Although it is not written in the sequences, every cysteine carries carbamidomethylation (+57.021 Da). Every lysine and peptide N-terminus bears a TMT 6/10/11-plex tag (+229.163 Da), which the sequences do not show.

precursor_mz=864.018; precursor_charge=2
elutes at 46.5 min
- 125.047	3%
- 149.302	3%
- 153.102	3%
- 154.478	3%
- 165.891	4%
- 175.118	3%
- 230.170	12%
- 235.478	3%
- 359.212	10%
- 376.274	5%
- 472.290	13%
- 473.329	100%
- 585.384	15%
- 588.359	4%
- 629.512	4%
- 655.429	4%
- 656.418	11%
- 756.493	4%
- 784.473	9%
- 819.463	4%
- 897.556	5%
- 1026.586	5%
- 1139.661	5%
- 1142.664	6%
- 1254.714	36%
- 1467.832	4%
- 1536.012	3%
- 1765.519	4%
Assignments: 230.170 cleaved tag | 359.212 b1 | 376.274 y1 | 472.290 b2 | 473.329 y2 | 585.384 b3 | 588.359 y3 | 656.418 b4 | 784.473 b5 | 897.556 b6 | 1026.586 b7 | 1142.664 y8 | 1254.714 b9
Suggested sequence: ELIAQLELDPK
Match probability: 0.99
Modifications: only the fixed ones
Calculated monoisotopic mass: 1726.0282 Da
Intensity explained: 81%
Bonds covered: 10 of 10
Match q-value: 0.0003
Taxon: Mus musculus
Residues whose order the peaks leave open: none

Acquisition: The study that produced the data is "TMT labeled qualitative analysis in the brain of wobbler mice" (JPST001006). Sample organism: Mus musculus. Sample details: material: brain; tmt mix: wobbler and wild type; fraction: 12. The proteins underwent trypsin digestion. Note that the instrument was Q Exactive.